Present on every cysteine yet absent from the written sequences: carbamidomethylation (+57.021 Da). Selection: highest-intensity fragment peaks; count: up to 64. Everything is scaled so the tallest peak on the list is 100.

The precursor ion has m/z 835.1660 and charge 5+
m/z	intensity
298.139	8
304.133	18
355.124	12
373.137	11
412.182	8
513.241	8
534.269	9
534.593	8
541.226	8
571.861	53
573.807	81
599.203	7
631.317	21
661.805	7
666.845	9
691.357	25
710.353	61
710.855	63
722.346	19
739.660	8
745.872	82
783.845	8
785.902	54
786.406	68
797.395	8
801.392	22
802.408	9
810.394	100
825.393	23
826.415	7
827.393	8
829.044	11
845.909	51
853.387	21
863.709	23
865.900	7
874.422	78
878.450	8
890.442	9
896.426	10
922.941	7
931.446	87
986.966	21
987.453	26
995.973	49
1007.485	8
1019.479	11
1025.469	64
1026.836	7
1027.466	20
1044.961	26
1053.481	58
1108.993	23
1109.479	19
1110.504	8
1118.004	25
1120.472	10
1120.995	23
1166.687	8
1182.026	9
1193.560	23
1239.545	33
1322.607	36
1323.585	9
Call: TAMSTPHVAEPAENEQDEQDENGAEASADLRADAMAKDR picked at isotope +1 (confidence 35%); TAMSTPHVAEPAEN[Deamidated]EQDEQDENGAEASADLRADAMAKDR (confidence 25%); TAMSTPHVAEPAENEQ[Deamidated]DEQDENGAEASADLRADAMAKDR (confidence 20%); TAMSTPHVAEPAENEQDEQ[Deamidated]DENGAEASADLRADAMAKDR (confidence 10%)
Protein: Moesin (MSN, P26038)
Observed mass: 4170.794 Da (M+1 peak)
Fragment ions under the best match:
- int. AEP, 298.14
- b3, 304.13
- int. ENE-H2O, 355.12
- int. ENE, 373.14
- int. PAEN, 412.18
- b10++, 513.24
- int. PHVAE, 534.27
- int. PAENE, 541.23
- y10++, 573.81
- y11++, 631.32
- b13++, 661.81
- y12++, 666.85
- y6, 691.36
- y13++, 710.35
- y13++ isotope, 710.86
- y14++, 745.87
- a8, 797.40
- y15-H2O++, 801.39
- y15++, 810.39
- b8, 825.39
- y16++, 845.91
- y17-NH3++, 865.90
- y17++, 874.42
- b9, 896.43
- y18-NH3++, 922.94
- y18++, 931.45
- y19-H2O++, 986.97
- y19-NH3++, 987.45
- y19++, 995.97
- b10, 1025.47
- y20-NH3++, 1044.96
- y20++, 1053.48
- y21-NH3++, 1108.99
- y22++, 1182.03
- b12, 1193.56
- y23++, 1239.55
- b13, 1322.61

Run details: The sample originates from Homo sapiens. Sample details: clinical group: rheumatoid arthritis; material: CD14+ monocytes; method: LC-MS/MS Q Exactive. The sample was digested using trypsin. The spectra were recorded with HCD fragmentation.